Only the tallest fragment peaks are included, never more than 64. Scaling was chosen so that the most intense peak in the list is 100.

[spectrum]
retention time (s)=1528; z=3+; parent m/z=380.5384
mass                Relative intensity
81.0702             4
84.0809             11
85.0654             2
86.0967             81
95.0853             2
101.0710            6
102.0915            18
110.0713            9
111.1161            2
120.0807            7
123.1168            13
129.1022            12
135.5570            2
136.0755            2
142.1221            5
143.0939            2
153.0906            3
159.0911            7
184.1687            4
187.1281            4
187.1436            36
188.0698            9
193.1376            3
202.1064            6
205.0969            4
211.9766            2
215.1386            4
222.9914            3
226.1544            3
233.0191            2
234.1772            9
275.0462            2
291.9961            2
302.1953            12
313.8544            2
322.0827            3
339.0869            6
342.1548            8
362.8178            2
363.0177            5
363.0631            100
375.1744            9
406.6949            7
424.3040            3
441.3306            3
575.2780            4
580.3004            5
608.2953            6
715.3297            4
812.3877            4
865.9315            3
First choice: ITIPKNMHW
Est. probability: 99%
Chemical formula: C53H82N14O12S; Calculated mass: 1138.5957 Da; Intensity explained: 38%; Backbone bonds with an ion: 5 of 8; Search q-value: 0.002; Protein match: Claudin domain-containing protein 1 (CLDND1, Q9NY35)
Assignments: 86.10 = L/I immonium, 187.14 = a2, 84.08 = K-17 immonium, 110.07 = H immonium, 342.15 = y2, 406.69 = y6(2+), 159.09 = W immonium, 608.30 = internal PKNMH, 812.39 = y6, 215.14 = b2, 205.10 = y1, 715.33 = y5

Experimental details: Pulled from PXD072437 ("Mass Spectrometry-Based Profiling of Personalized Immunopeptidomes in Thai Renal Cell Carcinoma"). Organism(s): Homo sapiens. Sample details: material: kidney tumour tissue; clinical group: renal cell carcinoma; extract: HLA class I immunopeptides (W6/32 immunoprecipitation); fraction: 5. The experiment did not involve protease digestion of the sample. Measurements were performed with Q Exactive HF as the instrument.